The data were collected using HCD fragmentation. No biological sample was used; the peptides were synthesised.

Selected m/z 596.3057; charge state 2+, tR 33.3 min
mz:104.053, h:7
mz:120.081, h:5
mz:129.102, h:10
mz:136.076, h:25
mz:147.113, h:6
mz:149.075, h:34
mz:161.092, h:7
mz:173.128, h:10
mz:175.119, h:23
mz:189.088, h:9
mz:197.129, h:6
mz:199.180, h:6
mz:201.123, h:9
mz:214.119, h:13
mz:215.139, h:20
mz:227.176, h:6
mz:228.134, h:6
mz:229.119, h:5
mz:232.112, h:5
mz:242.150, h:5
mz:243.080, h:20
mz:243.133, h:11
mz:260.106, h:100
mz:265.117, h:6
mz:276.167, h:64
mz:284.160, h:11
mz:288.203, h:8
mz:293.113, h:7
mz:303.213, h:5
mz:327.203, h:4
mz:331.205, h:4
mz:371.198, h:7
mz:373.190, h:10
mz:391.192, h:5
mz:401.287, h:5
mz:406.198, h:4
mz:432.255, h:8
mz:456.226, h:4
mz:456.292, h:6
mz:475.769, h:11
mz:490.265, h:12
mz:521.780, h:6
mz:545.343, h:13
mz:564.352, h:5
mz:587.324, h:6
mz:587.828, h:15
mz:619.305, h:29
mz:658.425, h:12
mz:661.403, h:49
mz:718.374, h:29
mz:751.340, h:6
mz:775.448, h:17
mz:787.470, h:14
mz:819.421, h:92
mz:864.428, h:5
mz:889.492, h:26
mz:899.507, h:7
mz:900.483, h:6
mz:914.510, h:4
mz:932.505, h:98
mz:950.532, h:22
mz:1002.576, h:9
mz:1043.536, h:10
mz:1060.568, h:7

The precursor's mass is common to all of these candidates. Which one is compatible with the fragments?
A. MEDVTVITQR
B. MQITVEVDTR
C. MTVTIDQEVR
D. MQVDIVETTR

B

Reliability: firm
Peak annotations:
| m/z | ion |
|---|---|
| 104.053 | immonium M |
| 173.128 | int. TV-CO |
| 175.119 | y1+ |
| 197.129 | int. IT-H2O |
| 201.123 | int. TV |
| 215.139 | int. IT |
| 229.119 | int. VE |
| 232.112 | a2+ |
| 242.150 | int. QI |
| 243.080 | b2-NH3+ |
| 260.106 | b2+ |
| 276.167 | y2+ |
| 373.190 | b3+ |
| 391.192 | y3+ |
| 456.226 | b4-H2O+ |
| 490.265 | y4+ |
| 521.780 | y9-H2O++ |
| 619.305 | y5+ |
| 718.374 | y6+ |
| 819.421 | y7+ |
| 932.505 | y8+ |
| 1043.536 | y9-NH3+ |
| 1060.568 | y9+ |
Likely interfering peptide: TSLNNPYIIR (2+), giving b2+ 189.088, y2+ 288.203, y3+ 401.287, y4+ 564.352, y5+ 661.403, y6+ 775.448, y7+ 889.492, y8+ 1002.576